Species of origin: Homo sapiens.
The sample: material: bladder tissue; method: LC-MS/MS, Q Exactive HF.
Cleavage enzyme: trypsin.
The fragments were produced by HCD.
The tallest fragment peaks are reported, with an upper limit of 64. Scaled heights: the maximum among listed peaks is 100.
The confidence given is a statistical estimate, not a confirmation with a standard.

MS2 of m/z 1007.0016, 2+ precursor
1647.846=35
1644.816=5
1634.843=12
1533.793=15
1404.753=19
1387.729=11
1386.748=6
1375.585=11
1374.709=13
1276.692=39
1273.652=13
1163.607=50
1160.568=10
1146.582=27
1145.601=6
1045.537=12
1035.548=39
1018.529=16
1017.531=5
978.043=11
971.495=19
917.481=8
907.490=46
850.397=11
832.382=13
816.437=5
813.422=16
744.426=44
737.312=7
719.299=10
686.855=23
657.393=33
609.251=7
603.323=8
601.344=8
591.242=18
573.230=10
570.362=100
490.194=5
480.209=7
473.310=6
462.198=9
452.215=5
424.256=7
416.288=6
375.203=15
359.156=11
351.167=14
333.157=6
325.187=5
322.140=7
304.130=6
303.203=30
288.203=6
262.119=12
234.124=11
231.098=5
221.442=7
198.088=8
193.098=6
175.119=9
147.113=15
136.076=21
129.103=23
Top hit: GTGYTEQLQQYSSPGLGVK - 99%
PTMs: none; Monoisotopic mass: 2011.9851 Da; Explained intensity: 70%; Backbone bonds with an ion: 14 of 18; Source protein: Ephrin type-B receptor 6 (EPHB6, O15197); Location: 625-643
Peak annotations: 129.103 y1-H2O | 136.076 immonium Y | 147.113 y1 | 198.088 b3-H2O | 231.098 int(TE) | 303.203 y3 | 304.130 int(TGY-H2O) | 322.140 int(TGY) | 325.187 int(PGLG) | 359.156 int(TEQ) | 416.288 y4 | 424.256 int(PGLGV) | 452.215 a5 | 462.198 b5-H2O | 473.310 y5 | 480.209 b5 | 570.362 y6 | 591.242 b6-H2O | 609.251 b6 | 657.393 y7 | 719.299 b7-H2O | 737.312 b7 | 744.426 y8 | 832.382 b8-H2O | 850.397 b8 | 907.490 y9 | 1017.531 y10-H2O | 1018.529 y10-NH3 | 1035.548 y10 | 1145.601 y11-H2O | 1146.582 y11-NH3 | 1163.607 y11 | 1276.692 y12 | 1386.748 y13-H2O | 1387.729 y13-NH3 | 1404.753 y13 | 1533.793 y14 | 1634.843 y15